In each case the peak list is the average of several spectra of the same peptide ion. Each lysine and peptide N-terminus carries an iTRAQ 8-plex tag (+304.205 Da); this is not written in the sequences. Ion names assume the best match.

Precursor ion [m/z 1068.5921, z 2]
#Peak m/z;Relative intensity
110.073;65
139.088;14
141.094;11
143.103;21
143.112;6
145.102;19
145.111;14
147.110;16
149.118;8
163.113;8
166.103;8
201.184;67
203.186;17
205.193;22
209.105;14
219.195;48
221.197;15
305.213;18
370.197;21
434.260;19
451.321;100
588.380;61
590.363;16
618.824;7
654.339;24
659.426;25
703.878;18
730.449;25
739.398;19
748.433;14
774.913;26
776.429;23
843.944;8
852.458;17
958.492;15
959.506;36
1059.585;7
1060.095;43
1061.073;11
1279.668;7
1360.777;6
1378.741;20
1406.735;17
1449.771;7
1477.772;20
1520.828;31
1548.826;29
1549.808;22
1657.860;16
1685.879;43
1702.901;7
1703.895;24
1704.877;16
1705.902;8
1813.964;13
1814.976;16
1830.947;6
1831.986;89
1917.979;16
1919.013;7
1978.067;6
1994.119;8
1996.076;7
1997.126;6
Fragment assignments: 451.321 -> y1 +K, 588.380 -> y2 +H, 659.426 -> y3 +A, 730.449 -> y4 +A, 1360.777 -> y10, 434.260 -> b1 +E, 590.363 -> b2 +R, 776.429 -> b4 +GE, 618.824 -> b8^2, 654.339 -> b9^2 +A, 1406.735 -> b10 +V, 703.878 -> b10^2, 1477.772 -> b11 +A, 739.398 -> b11^2, 1548.826 -> b12 +A, 774.913 -> b12^2, 1685.879 -> b13 +H, 748.433 -> a4, 1378.741 -> a10, 1449.771 -> a11, 1520.828 -> a12, 1059.585 -> precursor-H2O^2, 1060.095 -> precursor-NH3^2, 209.105 -> int(AH), 110.073 -> H immonium, 305.213 -> intact tag, 1549.808 -> b12 13C
Match: ERGEGFQQAVAAHK (firm)
Calculated mass: 2135.1697 Da
Bonds covered: 9 of 13
From protein: Ribose import binding protein RbsB (rbsB, P02925)
Order taken from the database: G3-E4, G5-Q8

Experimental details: Species of origin: Escherichia coli. The fragmentation method was HCD.